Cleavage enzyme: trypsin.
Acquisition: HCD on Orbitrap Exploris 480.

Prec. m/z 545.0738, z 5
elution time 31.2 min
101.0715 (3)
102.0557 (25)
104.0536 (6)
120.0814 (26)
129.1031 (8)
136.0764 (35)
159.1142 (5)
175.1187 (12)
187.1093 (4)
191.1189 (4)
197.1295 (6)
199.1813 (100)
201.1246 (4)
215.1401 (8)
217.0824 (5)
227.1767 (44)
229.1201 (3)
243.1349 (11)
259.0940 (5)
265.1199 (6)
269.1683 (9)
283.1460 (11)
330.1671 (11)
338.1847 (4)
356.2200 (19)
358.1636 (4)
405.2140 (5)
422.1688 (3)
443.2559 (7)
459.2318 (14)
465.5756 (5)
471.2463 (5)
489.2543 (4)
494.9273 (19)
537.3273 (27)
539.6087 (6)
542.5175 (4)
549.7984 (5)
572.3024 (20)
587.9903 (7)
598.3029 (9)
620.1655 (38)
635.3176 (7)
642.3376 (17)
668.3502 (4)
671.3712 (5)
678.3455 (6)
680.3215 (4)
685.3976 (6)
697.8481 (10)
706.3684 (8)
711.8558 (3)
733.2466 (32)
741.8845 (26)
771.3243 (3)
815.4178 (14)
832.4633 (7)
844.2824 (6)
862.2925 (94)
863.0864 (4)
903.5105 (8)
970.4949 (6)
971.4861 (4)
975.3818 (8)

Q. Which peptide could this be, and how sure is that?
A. TDILEVEEYFAQGQKGSSAMPHKR
Assignment confidence: very high, 99%

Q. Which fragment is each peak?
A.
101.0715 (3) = imm. Q
102.0557 (25) = imm. E
104.0536 (6) = imm. M
120.0814 (26) = imm. F
129.1031 (8) = n/a
136.0764 (35) = imm. Y
159.1142 (5) = n/a
175.1187 (12) = y1
187.1093 (4) = n/a
191.1189 (4) = n/a
197.1295 (6) = n/a
199.1813 (100) = n/a
201.1246 (4) = n/a
215.1401 (8) = n/a
217.0824 (5) = b2
227.1767 (44) = n/a
229.1201 (3) = n/a
243.1349 (11) = n/a
259.0940 (5) = n/a
265.1199 (6) = n/a
269.1683 (9) = y4++
283.1460 (11) = n/a
330.1671 (11) = b3
338.1847 (4) = n/a
356.2200 (19) = internal-ILE
358.1636 (4) = internal-EVE
405.2140 (5) = y7-NH3++
422.1688 (3) = n/a
443.2559 (7) = b4
459.2318 (14) = n/a
465.5756 (5) = n/a
471.2463 (5) = y13+++
489.2543 (4) = n/a
494.9273 (19) = y14+++
537.3273 (27) = y4
539.6087 (6) = n/a
542.5175 (4) = n/a
549.7984 (5) = y10++
572.3024 (20) = b5
587.9903 (7) = n/a
598.3029 (9) = y16+++
620.1655 (38) = n/a
635.3176 (7) = n/a
642.3376 (17) = y12++
668.3502 (4) = n/a
671.3712 (5) = b6
678.3455 (6) = n/a
680.3215 (4) = n/a
685.3976 (6) = n/a
697.8481 (10) = y13-NH3++
706.3684 (8) = y13++
711.8558 (3) = n/a
733.2466 (32) = n/a
741.8845 (26) = y14++
771.3243 (3) = n/a
815.4178 (14) = y15++
832.4633 (7) = n/a
844.2824 (6) = n/a
862.2925 (94) = n/a
863.0864 (4) = n/a
903.5105 (8) = n/a
970.4949 (6) = y9
971.4861 (4) = n/a
975.3818 (8) = n/a

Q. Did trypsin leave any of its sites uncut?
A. 2 missed: after K15 and K23.

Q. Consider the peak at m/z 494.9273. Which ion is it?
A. The peak at m/z 494.9273 is the ion y14+++, which here means the last 14 residues (AQGQKGSSAMPHKR), charge 3+.

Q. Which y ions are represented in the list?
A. y1, y4, y9, y10, y12, y13, y14, y15 and y16.